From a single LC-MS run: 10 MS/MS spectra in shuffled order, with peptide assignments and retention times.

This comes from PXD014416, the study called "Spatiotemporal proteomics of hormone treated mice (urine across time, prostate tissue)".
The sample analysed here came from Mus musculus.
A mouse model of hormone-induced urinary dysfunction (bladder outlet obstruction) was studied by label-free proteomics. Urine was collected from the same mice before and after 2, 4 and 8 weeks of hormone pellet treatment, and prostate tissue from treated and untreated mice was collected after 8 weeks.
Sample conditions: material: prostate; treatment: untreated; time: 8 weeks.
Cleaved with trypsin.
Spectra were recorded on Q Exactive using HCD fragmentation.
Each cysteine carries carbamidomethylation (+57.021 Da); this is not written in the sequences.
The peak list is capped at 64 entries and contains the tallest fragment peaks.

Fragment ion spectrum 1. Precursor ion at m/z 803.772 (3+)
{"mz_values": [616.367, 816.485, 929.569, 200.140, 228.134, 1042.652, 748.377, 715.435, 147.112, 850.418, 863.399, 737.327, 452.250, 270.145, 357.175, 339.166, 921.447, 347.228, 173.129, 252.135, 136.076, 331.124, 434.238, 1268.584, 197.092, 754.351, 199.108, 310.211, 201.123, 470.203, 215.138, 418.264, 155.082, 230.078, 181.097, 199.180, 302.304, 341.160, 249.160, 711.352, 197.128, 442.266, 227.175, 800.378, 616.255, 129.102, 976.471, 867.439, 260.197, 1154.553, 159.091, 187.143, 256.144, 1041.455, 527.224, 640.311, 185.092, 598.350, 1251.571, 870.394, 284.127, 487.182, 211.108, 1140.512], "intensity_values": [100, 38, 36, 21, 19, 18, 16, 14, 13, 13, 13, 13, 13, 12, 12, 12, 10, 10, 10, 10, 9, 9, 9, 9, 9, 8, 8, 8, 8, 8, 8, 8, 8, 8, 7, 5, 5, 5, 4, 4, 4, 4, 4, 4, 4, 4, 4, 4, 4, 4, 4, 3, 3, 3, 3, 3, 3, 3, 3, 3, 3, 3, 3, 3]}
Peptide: NLGPWGELATDNVILTVPTASLK (99%)
Interpreted peaks:
- y1+, 147.112
- y2+, 260.197
- y3+, 347.228
- y4+, 418.264
- y6+, 616.367
- y7+, 715.435
- y8+, 816.485
- y9+, 929.569
- y10+, 1042.652
- b2+, 228.134
- b7+, 754.351
- b8+, 867.439
- b11+, 1154.553
- b12+, 1268.584
- y1-H2O+, 129.102
- y4-NH3++, 201.123
- y6-H2O+, 598.350
- b2-NH3+, 211.108
- b7-NH3+, 737.327
- b8-NH3+, 850.418
- b9-NH3+, 921.447
- b12-NH3+, 1251.571
- a2+, 200.140
- int(GP), 155.082
- int(PT-H2O), 181.097
- int(LT-CO), 187.143
- int(VP), 197.128
- int(PT), 199.108
- int(IL-CO), 199.180
- int(LT), 215.138
- int(IL), 227.175
- int(DN), 230.078
- int(PTA-H2O), 252.135
- int(PTA), 270.145
- int(TDN), 331.124
- int(GPW), 341.160
- int(PTAS), 357.175
- int(PWGE), 470.203
- immonium W, 159.091
RT: 96.0 min

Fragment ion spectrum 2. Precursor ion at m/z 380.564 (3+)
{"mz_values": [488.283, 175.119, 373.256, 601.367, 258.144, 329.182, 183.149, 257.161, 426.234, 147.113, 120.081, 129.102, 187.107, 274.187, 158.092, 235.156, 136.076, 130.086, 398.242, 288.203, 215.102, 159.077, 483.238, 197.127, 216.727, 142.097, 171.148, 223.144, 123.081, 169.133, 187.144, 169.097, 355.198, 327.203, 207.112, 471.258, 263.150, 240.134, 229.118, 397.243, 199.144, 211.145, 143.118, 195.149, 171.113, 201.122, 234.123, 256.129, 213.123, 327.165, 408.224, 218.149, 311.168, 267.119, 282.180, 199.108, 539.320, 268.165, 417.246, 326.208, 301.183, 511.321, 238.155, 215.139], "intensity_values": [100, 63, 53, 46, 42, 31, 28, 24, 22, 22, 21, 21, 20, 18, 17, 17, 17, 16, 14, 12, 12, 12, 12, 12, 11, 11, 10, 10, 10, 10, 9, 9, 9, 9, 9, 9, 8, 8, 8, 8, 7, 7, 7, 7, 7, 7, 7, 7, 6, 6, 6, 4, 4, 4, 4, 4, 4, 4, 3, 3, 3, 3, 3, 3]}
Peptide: TGVAPIIDVVR (99%)
Interpreted peaks:
- y1+, 175.119
- y2+, 274.187
- y3+, 373.256
- y4+, 488.283
- y5+, 601.367
- y5++, 301.183
- b2+, 159.077
- b3+, 258.144
- b4+, 329.182
- b5+, 426.234
- b6+, 539.320
- y1-NH3+, 158.092
- y2-NH3+, 257.161
- y4-NH3+, 471.258
- b3-H2O+, 240.134
- b4-H2O+, 311.168
- b5-H2O+, 408.224
- a5+, 398.242
- a6+, 511.321
- int(VA-CO), 143.118
- int(AP), 169.097
- int(VA), 171.113
- int(VV-CO), 171.148
- int(PI-CO), 183.149
- int(DV-CO), 187.107
- int(VV), 199.144
- int(ID-CO), 201.122
- int(PI), 211.145
- int(DV), 215.102
- int(ID), 229.118
- int(VAP), 268.165
- int(API), 282.180
RT: 63.8 min

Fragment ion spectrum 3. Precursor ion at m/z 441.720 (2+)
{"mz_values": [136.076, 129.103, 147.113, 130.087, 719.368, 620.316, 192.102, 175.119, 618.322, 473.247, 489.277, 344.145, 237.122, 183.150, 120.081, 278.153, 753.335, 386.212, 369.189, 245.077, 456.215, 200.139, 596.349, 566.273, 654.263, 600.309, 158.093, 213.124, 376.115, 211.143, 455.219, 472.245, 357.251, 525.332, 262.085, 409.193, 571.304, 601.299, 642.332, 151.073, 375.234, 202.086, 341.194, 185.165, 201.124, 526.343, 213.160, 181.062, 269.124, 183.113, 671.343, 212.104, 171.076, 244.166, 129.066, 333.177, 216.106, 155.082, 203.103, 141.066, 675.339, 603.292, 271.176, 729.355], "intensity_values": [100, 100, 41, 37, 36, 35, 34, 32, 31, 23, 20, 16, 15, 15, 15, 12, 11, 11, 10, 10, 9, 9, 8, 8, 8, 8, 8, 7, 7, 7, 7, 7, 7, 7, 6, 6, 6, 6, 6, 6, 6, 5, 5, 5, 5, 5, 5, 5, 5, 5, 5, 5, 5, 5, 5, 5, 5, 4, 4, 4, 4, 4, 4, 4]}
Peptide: YTENSLR (99%)
Interpreted peaks:
- y1+, 175.119
- y3+, 375.234
- y4+, 489.277
- y5+, 618.322
- y6+, 719.368
- y1-NH3+, 158.093
- y2-NH3+, 271.176
- y5-H2O+, 600.309
- y5-NH3+, 601.299
- a2+, 237.122
- immonium Y, 136.076
RT: 17.5 min

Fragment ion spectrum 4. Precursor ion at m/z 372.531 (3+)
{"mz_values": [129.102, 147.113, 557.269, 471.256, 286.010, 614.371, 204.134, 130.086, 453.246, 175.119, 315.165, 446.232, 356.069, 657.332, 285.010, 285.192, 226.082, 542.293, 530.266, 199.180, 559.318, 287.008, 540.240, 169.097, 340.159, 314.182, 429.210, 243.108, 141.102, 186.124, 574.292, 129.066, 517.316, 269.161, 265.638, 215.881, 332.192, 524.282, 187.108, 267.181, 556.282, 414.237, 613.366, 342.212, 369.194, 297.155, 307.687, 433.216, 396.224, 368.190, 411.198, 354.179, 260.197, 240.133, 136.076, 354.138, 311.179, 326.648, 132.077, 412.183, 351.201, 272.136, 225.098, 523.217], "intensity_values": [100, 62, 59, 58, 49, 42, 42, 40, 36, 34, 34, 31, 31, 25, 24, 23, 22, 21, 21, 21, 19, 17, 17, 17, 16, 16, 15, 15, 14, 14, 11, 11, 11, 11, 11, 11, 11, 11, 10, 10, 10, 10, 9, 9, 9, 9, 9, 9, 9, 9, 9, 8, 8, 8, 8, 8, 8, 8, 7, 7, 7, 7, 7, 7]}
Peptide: KGVEGAQNQGK (99%)
Interpreted peaks:
- y1+, 147.113
- y2+, 204.134
- y3+, 332.192
- y4+, 446.232
- y5+, 574.292
- b2+, 186.124
- b3+, 285.192
- b4+, 414.237
- b5+, 471.256
- b6+, 542.293
- y1-H2O+, 129.102
- y1-NH3+, 130.086
- y2-NH3+, 187.108
- y3-H2O+, 314.182
- y3-NH3+, 315.165
- y4-NH3+, 429.210
- y5-NH3+, 557.269
- b2-NH3+, 169.097
- b3-H2O+, 267.181
- b4-H2O+, 396.224
- b5-H2O+, 453.246
- b6-H2O+, 524.282
- int(GA), 129.066
- int(QN), 243.108
RT: 7.3 min

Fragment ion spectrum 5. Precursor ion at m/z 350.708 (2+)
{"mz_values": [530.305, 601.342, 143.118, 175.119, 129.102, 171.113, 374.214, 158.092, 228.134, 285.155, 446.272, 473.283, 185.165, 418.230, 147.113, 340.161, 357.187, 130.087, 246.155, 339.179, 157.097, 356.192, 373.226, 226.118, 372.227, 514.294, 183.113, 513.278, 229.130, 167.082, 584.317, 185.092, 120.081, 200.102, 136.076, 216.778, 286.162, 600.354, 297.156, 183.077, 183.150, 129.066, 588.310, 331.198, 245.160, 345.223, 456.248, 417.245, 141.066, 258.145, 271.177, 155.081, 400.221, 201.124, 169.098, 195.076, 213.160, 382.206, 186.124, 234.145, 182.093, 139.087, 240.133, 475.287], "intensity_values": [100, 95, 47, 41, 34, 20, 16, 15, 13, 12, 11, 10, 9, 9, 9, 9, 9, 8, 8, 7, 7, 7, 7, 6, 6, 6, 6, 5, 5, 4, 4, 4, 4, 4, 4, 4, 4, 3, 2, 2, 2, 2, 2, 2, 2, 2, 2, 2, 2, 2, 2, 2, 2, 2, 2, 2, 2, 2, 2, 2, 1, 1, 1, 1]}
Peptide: VAGVQAR (99%)
Interpreted peaks:
- y1+, 175.119
- y2+, 246.155
- y3+, 374.214
- y4+, 473.283
- y5+, 530.305
- y6+, 601.342
- b2+, 171.113
- b3+, 228.134
- y1-NH3+, 158.092
- y2-NH3+, 229.130
- y3-NH3+, 357.187
- y5-NH3+, 513.278
- y6-NH3+, 584.317
- a2+, 143.118
- int(AG), 129.066
- int(GV-CO), 129.102
- int(GV), 157.097
- int(QA), 200.102
- int(GVQ), 285.155
- int(AGVQ), 356.192
RT: 11.6 min

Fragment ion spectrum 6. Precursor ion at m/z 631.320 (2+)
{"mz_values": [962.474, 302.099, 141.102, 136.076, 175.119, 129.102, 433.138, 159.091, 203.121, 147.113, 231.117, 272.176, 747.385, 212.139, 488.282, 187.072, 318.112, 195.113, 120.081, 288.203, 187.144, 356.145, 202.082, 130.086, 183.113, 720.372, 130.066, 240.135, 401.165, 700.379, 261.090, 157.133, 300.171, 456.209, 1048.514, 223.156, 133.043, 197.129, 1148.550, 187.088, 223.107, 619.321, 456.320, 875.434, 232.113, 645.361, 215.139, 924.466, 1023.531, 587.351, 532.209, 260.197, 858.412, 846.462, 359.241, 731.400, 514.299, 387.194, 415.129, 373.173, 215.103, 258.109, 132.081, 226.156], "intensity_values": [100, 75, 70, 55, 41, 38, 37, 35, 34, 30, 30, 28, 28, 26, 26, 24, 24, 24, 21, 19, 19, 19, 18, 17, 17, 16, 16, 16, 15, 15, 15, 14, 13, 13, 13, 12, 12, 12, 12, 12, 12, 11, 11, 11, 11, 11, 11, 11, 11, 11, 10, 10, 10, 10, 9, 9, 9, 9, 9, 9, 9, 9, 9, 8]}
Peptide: IWSQCVELAR (99%)
Interpreted peaks:
- y1+, 175.119
- y3+, 359.241
- y4+, 488.282
- y5+, 587.351
- y6+, 747.385
- y7+, 875.434
- y8+, 962.474
- y9+, 1148.550
- b2+, 300.171
- y7-NH3+, 858.412
- a2+, 272.176
- immonium C(cam), 133.043
- immonium W, 159.091
RT: 51.5 min

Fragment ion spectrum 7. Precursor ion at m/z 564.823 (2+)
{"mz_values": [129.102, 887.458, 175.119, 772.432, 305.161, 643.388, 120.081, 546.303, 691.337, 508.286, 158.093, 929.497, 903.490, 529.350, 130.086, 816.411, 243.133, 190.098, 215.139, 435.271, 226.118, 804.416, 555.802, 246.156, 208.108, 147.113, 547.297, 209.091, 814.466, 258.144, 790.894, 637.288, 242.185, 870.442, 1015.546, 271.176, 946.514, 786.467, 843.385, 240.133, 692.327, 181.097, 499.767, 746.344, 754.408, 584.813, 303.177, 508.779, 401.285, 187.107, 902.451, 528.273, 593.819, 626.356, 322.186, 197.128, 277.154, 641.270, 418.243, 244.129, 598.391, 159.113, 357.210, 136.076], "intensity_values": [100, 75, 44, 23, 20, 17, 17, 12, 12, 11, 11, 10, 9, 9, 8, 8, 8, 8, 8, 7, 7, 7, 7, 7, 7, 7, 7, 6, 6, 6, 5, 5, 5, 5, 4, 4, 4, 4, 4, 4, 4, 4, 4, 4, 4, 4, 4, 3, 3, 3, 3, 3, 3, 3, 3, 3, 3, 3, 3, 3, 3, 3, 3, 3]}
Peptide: LKDENGALIR (99%)
Interpreted peaks:
- y1+, 175.119
- y3+, 401.285
- y5+, 529.350
- y6+, 643.388
- y7+, 772.432
- y8+, 887.458
- y9+, 1015.546
- y9++, 508.286
- b2+, 242.185
- b3+, 357.210
- y1-NH3+, 158.093
- y2-NH3+, 271.176
- y6-NH3+, 626.356
- y7-H2O+, 754.408
- y8-NH3+, 870.442
- y9-NH3++, 499.767
RT: 22.3 min

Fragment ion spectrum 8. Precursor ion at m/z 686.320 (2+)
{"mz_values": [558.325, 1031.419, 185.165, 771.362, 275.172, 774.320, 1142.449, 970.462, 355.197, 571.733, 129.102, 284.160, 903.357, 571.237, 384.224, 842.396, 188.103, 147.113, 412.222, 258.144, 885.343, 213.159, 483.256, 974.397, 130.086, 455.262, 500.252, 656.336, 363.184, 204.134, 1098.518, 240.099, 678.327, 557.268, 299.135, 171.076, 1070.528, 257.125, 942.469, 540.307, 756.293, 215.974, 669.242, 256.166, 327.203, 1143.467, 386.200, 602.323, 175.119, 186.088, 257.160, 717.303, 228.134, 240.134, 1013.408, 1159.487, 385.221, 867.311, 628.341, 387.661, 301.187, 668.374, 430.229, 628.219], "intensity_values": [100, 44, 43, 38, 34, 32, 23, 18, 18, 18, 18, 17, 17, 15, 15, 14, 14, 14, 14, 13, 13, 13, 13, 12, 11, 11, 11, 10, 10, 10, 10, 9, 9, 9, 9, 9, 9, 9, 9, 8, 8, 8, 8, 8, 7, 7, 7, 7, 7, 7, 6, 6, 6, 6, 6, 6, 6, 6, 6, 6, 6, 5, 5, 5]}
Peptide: LVQGAEGGCHSEK (99%)
Interpreted peaks:
- y1+, 147.113
- y3+, 363.184
- y4+, 500.252
- y6+, 717.303
- y7+, 774.320
- y7++, 387.661
- y8+, 903.357
- y9+, 974.397
- y10+, 1031.419
- y11+, 1159.487
- b2+, 213.159
- y1-H2O+, 129.102
- y1-NH3+, 130.086
- y2-H2O+, 258.144
- y8-H2O+, 885.343
- y10-H2O+, 1013.408
- y11-NH3+, 1142.449
- y11-H2O++, 571.237
- y11-NH3++, 571.733
- a2+, 185.165
- int(QGA), 257.125
Apparently also in the isolation window: REEAAVDAQQQK (2+, m/z 686.85): y2+ 275.172, b5+ 557.268, y5+ 602.323, b6+ 656.336, b7+ 771.362, b8+ 842.396, b9+ 970.462, b10+ 1098.518
RT: 11.5 min

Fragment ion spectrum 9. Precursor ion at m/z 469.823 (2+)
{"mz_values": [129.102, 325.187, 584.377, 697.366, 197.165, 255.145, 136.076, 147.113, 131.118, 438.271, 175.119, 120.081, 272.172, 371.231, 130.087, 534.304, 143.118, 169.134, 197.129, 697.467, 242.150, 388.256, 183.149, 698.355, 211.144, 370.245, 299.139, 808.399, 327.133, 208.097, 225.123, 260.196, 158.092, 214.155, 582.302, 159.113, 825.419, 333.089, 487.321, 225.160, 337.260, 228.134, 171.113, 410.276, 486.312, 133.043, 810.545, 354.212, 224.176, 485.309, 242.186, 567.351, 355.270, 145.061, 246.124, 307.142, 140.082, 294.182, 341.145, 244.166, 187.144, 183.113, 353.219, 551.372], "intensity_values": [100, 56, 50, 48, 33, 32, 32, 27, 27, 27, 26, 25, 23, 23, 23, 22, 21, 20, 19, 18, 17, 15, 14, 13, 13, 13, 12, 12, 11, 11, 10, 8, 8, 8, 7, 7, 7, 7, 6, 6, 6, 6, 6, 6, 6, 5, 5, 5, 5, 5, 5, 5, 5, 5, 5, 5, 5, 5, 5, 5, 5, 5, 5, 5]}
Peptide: KILPVQLK (99%)
Interpreted peaks:
- y1+, 147.113
- y2+, 260.196
- y3+, 388.256
- y4+, 487.321
- y4++, 244.166
- y5+, 584.377
- y6+, 697.467
- y7+, 810.545
- b2+, 242.186
- b3+, 355.270
- y1-H2O+, 129.102
- y1-NH3+, 130.087
- y3-H2O+, 370.245
- y3-NH3+, 371.231
- y5-NH3+, 567.351
- b2-H2O+, 224.176
- b2-NH3+, 225.160
- b3-H2O+, 337.260
- int(PVQ), 325.187
- int(LPVQ), 438.271
RT: 38.4 min

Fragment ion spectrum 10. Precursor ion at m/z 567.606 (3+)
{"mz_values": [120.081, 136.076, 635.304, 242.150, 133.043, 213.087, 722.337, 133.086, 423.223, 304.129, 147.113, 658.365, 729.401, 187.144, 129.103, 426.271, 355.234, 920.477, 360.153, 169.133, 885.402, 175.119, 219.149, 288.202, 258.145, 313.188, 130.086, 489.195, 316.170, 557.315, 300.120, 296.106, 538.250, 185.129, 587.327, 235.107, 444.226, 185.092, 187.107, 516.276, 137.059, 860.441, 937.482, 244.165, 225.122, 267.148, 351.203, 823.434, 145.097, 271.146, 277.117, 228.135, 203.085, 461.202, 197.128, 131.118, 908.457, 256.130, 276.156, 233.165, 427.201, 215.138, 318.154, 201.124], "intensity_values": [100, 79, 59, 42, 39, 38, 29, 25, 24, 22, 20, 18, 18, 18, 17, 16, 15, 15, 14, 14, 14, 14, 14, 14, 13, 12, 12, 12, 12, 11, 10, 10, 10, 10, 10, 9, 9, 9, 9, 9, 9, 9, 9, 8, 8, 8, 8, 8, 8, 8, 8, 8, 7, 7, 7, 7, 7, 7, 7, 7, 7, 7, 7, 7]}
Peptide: IQLAMVCYSPDFEK (99%)
Interpreted peaks:
- y1+, 147.113
- y2+, 276.156
- y3+, 423.223
- y4+, 538.250
- y5+, 635.304
- y5++, 318.154
- y6+, 722.337
- y7+, 885.402
- b2+, 242.150
- b3+, 355.234
- b4+, 426.271
- b5+, 557.315
- y1-H2O+, 129.103
- y1-NH3+, 130.086
- y2-H2O+, 258.145
- b2-NH3+, 225.122
- int(SP), 185.092
- int(LA), 185.129
- int(AM), 203.085
- int(PD), 213.087
- int(FE), 277.117
- int(SPD), 300.120
- int(QLA), 313.188
- int(LAM), 316.170
- int(PDF), 360.153
- int(QLAM), 444.226
- int(PDFE), 489.195
- immonium F, 120.081
- immonium C(cam), 133.043
- immonium Y, 136.076
RT: 76.1 min